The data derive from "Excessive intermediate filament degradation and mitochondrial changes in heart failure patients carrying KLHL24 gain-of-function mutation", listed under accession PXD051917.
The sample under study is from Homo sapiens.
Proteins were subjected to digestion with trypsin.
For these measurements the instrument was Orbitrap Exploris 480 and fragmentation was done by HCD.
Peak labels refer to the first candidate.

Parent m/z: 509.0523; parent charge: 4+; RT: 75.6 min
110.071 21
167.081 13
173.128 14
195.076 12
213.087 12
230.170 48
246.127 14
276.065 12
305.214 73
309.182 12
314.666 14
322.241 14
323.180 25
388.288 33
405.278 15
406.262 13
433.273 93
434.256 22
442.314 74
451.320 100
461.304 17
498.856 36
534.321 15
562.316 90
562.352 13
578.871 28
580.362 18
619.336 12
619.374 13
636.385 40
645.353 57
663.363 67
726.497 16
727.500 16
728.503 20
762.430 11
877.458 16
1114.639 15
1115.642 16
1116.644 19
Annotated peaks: 451.320 -> y1 +K[TMTpro]; 442.314 -> y2 2+ +K[TMTpro]; 498.856 -> y3 2+ +L; 578.871 -> y4 2+ +C[Carbamidomethyl]; 636.385 -> y5 2+ +D; 433.273 -> b1 +[TMTpro]-Q; 562.316 -> b2 +E; 663.363 -> b3 +T; 762.430 -> b4 +V; 877.458 -> b5 +D; 645.353 -> b3-H2O; 405.278 -> a1; 276.065 -> internal-DC[Carbamidomethyl]; 305.214 -> cleaved tag
Possible sequences: {"[TMTpro]-QETVDC[Carbamidomethyl]LK[TMTpro]K[TMTpro]": "very strong, 99%"}
Monoisotopic mass: 2032.1808 Da
Intensity explained: 61%
Bonds covered: 8 of 8
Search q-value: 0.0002
Measured neutral mass: 2032.180 Da
Residues whose order the peaks leave open: none